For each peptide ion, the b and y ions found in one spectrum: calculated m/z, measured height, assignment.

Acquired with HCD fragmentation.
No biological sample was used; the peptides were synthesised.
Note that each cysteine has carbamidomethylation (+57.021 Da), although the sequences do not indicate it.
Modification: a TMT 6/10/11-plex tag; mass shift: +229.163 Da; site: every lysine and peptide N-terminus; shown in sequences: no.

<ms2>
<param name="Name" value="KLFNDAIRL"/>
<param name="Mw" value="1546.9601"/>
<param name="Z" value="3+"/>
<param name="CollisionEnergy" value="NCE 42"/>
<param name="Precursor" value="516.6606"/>
<ms2>
  <Peak mz="132.102" intensity="20" assignment="y1+"/>
  <Peak mz="288.203" intensity="50" assignment="y2+"/>
  <Peak mz="294.218" intensity="130" assignment="b1++"/>
  <Peak mz="350.760" intensity="110" assignment="b2++"/>
  <Peak mz="401.287" intensity="20" assignment="y3+"/>
  <Peak mz="424.294" intensity="100" assignment="b3++"/>
  <Peak mz="472.324" intensity="260" assignment="y4+"/>
  <Peak mz="481.315" intensity="120" assignment="b4++"/>
  <Peak mz="538.829" intensity="1000" assignment="b5++"/>
  <Peak mz="574.347" intensity="280" assignment="b6++"/>
  <Peak mz="587.351" intensity="20" assignment="y5+"/>
  <Peak mz="587.428" intensity="20" assignment="b1+"/>
  <Peak mz="630.889" intensity="80" assignment="b7++"/>
  <Peak mz="701.394" intensity="50" assignment="y6+"/>
  <Peak mz="848.462" intensity="90" assignment="y7+"/>
  <Peak mz="961.547" intensity="60" assignment="y8+"/>
  <Peak mz="1076.651" intensity="10" assignment="b5+"/>
</ms2>
</ms2>

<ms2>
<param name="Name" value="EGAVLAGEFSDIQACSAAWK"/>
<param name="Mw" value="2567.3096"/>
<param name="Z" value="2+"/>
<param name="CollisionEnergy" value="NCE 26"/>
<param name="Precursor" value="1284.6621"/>
<ms2>
  <Peak mz="359.213" intensity="330" assignment="b1+"/>
  <Peak mz="376.276" intensity="750" assignment="y1+"/>
  <Peak mz="487.271" intensity="270" assignment="b3+"/>
  <Peak mz="562.355" intensity="520" assignment="y2+"/>
  <Peak mz="586.340" intensity="820" assignment="b4+"/>
  <Peak mz="633.392" intensity="400" assignment="y3+"/>
  <Peak mz="699.424" intensity="850" assignment="b5+"/>
  <Peak mz="704.429" intensity="190" assignment="y4+"/>
  <Peak mz="770.461" intensity="1000" assignment="b6+"/>
  <Peak mz="791.461" intensity="150" assignment="y5+"/>
  <Peak mz="827.482" intensity="150" assignment="b7+"/>
  <Peak mz="951.492" intensity="210" assignment="y6+"/>
  <Peak mz="956.525" intensity="420" assignment="b8+"/>
  <Peak mz="1022.529" intensity="350" assignment="y7+"/>
  <Peak mz="1103.593" intensity="250" assignment="b9+"/>
  <Peak mz="1150.588" intensity="340" assignment="y8+"/>
  <Peak mz="1190.625" intensity="140" assignment="b10+"/>
  <Peak mz="1263.672" intensity="550" assignment="y9+"/>
  <Peak mz="1305.652" intensity="500" assignment="b11+"/>
  <Peak mz="1378.699" intensity="120" assignment="y10+"/>
  <Peak mz="1418.736" intensity="230" assignment="b12+"/>
  <Peak mz="1465.731" intensity="150" assignment="y11+"/>
  <Peak mz="1546.795" intensity="120" assignment="b13+"/>
  <Peak mz="1612.799" intensity="180" assignment="y12+"/>
</ms2>
</ms2>

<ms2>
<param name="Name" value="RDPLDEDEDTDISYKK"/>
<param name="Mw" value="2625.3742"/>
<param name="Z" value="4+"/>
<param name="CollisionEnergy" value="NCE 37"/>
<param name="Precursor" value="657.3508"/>
<ms2>
  <Peak mz="193.639" intensity="50" assignment="b1++"/>
  <Peak mz="251.153" intensity="520" assignment="b2++"/>
  <Peak mz="299.679" intensity="20" assignment="b3++"/>
  <Peak mz="356.221" intensity="70" assignment="b4++"/>
  <Peak mz="367.270" intensity="50" assignment="y2++"/>
  <Peak mz="376.276" intensity="180" assignment="y1+"/>
  <Peak mz="386.271" intensity="30" assignment="b1+"/>
  <Peak mz="413.735" intensity="1000" assignment="b5++"/>
  <Peak mz="448.802" intensity="110" assignment="y3++"/>
  <Peak mz="478.256" intensity="100" assignment="b6++"/>
  <Peak mz="492.318" intensity="310" assignment="y4++"/>
  <Peak mz="501.298" intensity="210" assignment="b2+"/>
  <Peak mz="535.769" intensity="480" assignment="b7++"/>
  <Peak mz="548.860" intensity="630" assignment="y5++"/>
  <Peak mz="598.351" intensity="10" assignment="b3+"/>
  <Peak mz="600.291" intensity="120" assignment="b8++"/>
  <Peak mz="606.374" intensity="190" assignment="y6++"/>
  <Peak mz="656.897" intensity="450" assignment="y7++"/>
  <Peak mz="708.328" intensity="40" assignment="b10++"/>
  <Peak mz="709.368" intensity="40" assignment="y14+++"/>
  <Peak mz="711.435" intensity="20" assignment="b4+"/>
  <Peak mz="714.411" intensity="240" assignment="y8++"/>
  <Peak mz="733.534" intensity="40" assignment="y2+"/>
  <Peak mz="751.043" intensity="20" assignment="b15+++"/>
  <Peak mz="765.841" intensity="550" assignment="b11++"/>
  <Peak mz="778.932" intensity="250" assignment="y9++"/>
  <Peak mz="822.384" intensity="50" assignment="b12++"/>
  <Peak mz="826.462" intensity="140" assignment="b5+"/>
  <Peak mz="836.446" intensity="150" assignment="y10++"/>
  <Peak mz="865.900" intensity="30" assignment="b13++"/>
  <Peak mz="896.597" intensity="40" assignment="y3+"/>
  <Peak mz="900.967" intensity="290" assignment="y11++"/>
  <Peak mz="955.505" intensity="20" assignment="b6+"/>
  <Peak mz="958.480" intensity="90" assignment="y12++"/>
  <Peak mz="983.629" intensity="80" assignment="y4+"/>
  <Peak mz="1015.023" intensity="20" assignment="y13++"/>
  <Peak mz="1063.549" intensity="130" assignment="y14++"/>
  <Peak mz="1070.532" intensity="50" assignment="b7+"/>
  <Peak mz="1096.713" intensity="10" assignment="y5+"/>
  <Peak mz="1199.574" intensity="20" assignment="b8+"/>
  <Peak mz="1211.740" intensity="20" assignment="y6+"/>
  <Peak mz="1314.601" intensity="30" assignment="b9+"/>
  <Peak mz="1530.676" intensity="60" assignment="b11+"/>
  <Peak mz="1643.760" intensity="20" assignment="b12+"/>
</ms2>
</ms2>

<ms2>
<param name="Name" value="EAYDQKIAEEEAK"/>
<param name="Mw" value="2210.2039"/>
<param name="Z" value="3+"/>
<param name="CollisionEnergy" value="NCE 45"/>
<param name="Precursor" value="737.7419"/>
<ms2>
  <Peak mz="359.213" intensity="700" assignment="b1+"/>
  <Peak mz="376.276" intensity="600" assignment="y1+"/>
  <Peak mz="430.250" intensity="480" assignment="b2+"/>
  <Peak mz="447.313" intensity="400" assignment="y2+"/>
  <Peak mz="576.355" intensity="210" assignment="y3+"/>
  <Peak mz="593.313" intensity="180" assignment="b3+"/>
  <Peak mz="597.332" intensity="240" assignment="b6++"/>
  <Peak mz="653.874" intensity="100" assignment="b7++"/>
  <Peak mz="689.393" intensity="70" assignment="b8++"/>
  <Peak mz="705.398" intensity="160" assignment="y4+"/>
  <Peak mz="708.340" intensity="1000" assignment="b4+"/>
  <Peak mz="752.443" intensity="50" assignment="y9++"/>
  <Peak mz="753.914" intensity="70" assignment="b9++"/>
  <Peak mz="818.435" intensity="60" assignment="b10++"/>
  <Peak mz="834.441" intensity="160" assignment="y5+"/>
  <Peak mz="836.399" intensity="300" assignment="b5+"/>
  <Peak mz="882.956" intensity="50" assignment="b11++"/>
  <Peak mz="905.478" intensity="300" assignment="y6+"/>
  <Peak mz="1018.562" intensity="170" assignment="y7+"/>
</ms2>
</ms2>

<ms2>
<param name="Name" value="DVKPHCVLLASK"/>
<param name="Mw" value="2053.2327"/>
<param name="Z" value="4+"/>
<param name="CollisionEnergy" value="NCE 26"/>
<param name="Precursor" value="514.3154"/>
<ms2>
  <Peak mz="232.158" intensity="40" assignment="y2++"/>
  <Peak mz="267.676" intensity="40" assignment="y3++"/>
  <Peak mz="324.218" intensity="40" assignment="y4++"/>
  <Peak mz="345.197" intensity="20" assignment="b1+"/>
  <Peak mz="345.883" intensity="40" assignment="b5+++"/>
  <Peak mz="376.276" intensity="200" assignment="y1+"/>
  <Peak mz="380.760" intensity="10" assignment="y5++"/>
  <Peak mz="399.227" intensity="590" assignment="b6+++"/>
  <Peak mz="401.265" intensity="100" assignment="b3++"/>
  <Peak mz="432.250" intensity="880" assignment="b7+++"/>
  <Peak mz="449.792" intensity="20" assignment="b4++"/>
  <Peak mz="463.308" intensity="660" assignment="y2+"/>
  <Peak mz="469.944" intensity="920" assignment="b8+++"/>
  <Peak mz="507.639" intensity="270" assignment="b9+++"/>
  <Peak mz="510.310" intensity="50" assignment="y7++"/>
  <Peak mz="518.321" intensity="240" assignment="b5++"/>
  <Peak mz="531.318" intensity="100" assignment="b10+++"/>
  <Peak mz="534.345" intensity="1000" assignment="y3+"/>
  <Peak mz="598.337" intensity="110" assignment="b6++"/>
  <Peak mz="647.429" intensity="640" assignment="y4+"/>
  <Peak mz="647.871" intensity="210" assignment="b7++"/>
  <Peak mz="704.413" intensity="220" assignment="b8++"/>
  <Peak mz="760.513" intensity="250" assignment="y5+"/>
  <Peak mz="760.955" intensity="50" assignment="b9++"/>
  <Peak mz="859.581" intensity="40" assignment="y6+"/>
</ms2>
</ms2>